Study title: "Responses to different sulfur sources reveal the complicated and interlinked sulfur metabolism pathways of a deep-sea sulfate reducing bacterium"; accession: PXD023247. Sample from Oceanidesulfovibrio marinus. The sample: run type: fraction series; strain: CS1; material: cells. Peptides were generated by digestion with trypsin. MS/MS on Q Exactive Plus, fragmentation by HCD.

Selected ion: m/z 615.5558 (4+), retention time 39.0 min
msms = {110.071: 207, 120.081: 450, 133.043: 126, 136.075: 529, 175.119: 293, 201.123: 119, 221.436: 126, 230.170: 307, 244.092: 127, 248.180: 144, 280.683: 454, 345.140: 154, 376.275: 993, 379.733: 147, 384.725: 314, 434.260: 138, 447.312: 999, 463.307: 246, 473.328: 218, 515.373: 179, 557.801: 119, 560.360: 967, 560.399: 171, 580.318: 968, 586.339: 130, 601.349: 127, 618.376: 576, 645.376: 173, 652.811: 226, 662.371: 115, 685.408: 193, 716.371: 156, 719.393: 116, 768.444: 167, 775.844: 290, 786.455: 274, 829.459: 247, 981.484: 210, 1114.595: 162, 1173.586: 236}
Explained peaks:
110.071	immonium H
136.075	immonium Y
230.170	tag ion
376.275	y1
434.260	a2
447.312	y2
560.399	y3
652.811	b9 2+
775.844	b11 2+
Possible identities:
1. [TMT6plex]-MTQHYALDDMDYGELAK[TMT6plex]	good, 85%
2. something unlisted	speculative, 15%
Mods: a TMT 6/10/11-plex tag on the N-terminus and a TMT 6/10/11-plex tag on K17
Calculated mass: 2458.1914 Da
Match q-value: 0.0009
Source protein: Bacterioferritin (DQK91_16975, A0A6P1ZEG7)
Residues: 29-45
Peptide ends: one end was not made by the enzyme